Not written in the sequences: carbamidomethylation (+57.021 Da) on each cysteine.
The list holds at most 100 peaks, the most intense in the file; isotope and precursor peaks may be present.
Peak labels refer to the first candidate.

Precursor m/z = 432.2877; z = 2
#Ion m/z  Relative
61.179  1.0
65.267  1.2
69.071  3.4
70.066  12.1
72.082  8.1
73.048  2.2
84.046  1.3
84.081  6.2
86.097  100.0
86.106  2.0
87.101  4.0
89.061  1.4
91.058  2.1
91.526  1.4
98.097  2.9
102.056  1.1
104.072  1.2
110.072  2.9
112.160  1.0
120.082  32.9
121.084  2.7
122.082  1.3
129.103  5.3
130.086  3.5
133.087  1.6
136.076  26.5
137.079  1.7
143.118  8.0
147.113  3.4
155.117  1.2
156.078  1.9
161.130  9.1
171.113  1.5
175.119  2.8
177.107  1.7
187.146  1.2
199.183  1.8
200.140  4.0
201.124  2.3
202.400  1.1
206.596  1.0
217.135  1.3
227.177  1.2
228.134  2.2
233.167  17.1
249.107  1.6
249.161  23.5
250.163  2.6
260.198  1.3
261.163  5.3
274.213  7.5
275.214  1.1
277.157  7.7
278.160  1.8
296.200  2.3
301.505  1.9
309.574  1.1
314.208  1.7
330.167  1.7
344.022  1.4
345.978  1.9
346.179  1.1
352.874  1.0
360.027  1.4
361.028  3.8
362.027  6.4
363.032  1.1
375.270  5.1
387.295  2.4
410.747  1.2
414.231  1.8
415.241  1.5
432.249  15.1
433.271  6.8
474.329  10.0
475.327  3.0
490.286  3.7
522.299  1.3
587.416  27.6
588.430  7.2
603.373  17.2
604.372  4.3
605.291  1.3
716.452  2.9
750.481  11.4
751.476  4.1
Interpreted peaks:
| m/z | ion |
|---|---|
| 147.11 | y1+ |
| 474.33 | y4+ |
| 587.42 | y5+ |
| 750.48 | y6+ |
| 277.16 | b2+ |
| 129.10 | y1-H2O+ |
| 130.09 | y1-NH3+ |
| 249.16 | a2+ |
| 199.18 | int LL-CO |
| 227.18 | int LL |
| 84.08 | imm(K-NH3) |
| 86.10 | imm(L/I) |
| 136.08 | imm(Y) |
| 87.10 | imm(L/I) isotope |
| 137.08 | imm(Y) isotope |
| 250.16 | a2+ isotope |
| 278.16 | b2+ isotope |
Sequence: IYLLLTK, 0.90
Mods: none; Elemental formula: C43H74N8O10; Calculated monoisotopic mass: 862.5528 Da; Backbone bonds with an ion: 4 of 6; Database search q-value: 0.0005; Organism: Homo sapiens; Measured neutral mass: 862.561 Da

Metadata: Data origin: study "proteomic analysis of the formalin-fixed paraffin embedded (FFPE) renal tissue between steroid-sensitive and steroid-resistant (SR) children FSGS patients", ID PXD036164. The sample derives from Homo sapiens. Recorded for this sample: material: kidney biopsy, formalin-fixed paraffin-embedded; clinical group: focal segmental glomerulosclerosis (children). Proteolytic enzyme: trypsin. MS/MS on Q Exactive HF, fragmentation by HCD.